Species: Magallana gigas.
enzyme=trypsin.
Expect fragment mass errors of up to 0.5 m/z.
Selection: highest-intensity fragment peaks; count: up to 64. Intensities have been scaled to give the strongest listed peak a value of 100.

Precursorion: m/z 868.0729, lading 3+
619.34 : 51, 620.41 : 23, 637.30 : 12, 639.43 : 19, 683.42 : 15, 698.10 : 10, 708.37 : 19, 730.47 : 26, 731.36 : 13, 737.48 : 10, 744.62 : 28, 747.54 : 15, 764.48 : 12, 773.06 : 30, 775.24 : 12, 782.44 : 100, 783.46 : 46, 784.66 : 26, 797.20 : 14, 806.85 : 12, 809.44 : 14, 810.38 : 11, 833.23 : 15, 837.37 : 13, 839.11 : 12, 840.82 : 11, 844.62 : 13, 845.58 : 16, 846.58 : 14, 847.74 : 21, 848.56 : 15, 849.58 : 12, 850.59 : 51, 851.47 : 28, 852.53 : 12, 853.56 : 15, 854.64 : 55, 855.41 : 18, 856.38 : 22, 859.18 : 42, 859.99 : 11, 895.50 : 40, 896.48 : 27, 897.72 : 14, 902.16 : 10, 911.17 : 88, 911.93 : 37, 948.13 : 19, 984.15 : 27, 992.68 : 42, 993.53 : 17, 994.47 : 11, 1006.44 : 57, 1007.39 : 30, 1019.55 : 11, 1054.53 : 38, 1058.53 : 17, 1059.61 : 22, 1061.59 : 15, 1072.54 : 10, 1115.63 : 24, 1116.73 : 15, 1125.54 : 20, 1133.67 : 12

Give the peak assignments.
619.34 -> y5+; 620.41 -> y5+ iso1; 637.30 -> b5+; 708.37 -> b6+; 744.62 -> b12++; 773.06 -> b13++; 782.44 -> y6+; 783.46 -> y6+ iso1; 809.44 -> b7+; 854.64 -> b14++; 895.50 -> y7+; 896.48 -> y7+ iso1; 911.17 -> b15++; 948.13 -> y15++; 992.68 -> b16++; 1058.53 -> y8+; 1115.63 -> y9+; 1116.73 -> y9+ iso1

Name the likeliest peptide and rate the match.
EAC(+57.02)YLATNLC(+57.02)QYGYIYPIDFK (confidence 0.99)

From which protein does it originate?
Regulator of G-protein signaling 7 (A0A8W8NE60), residues 76 to 96; the same sequence is also encoded elsewhere (other genes: 3).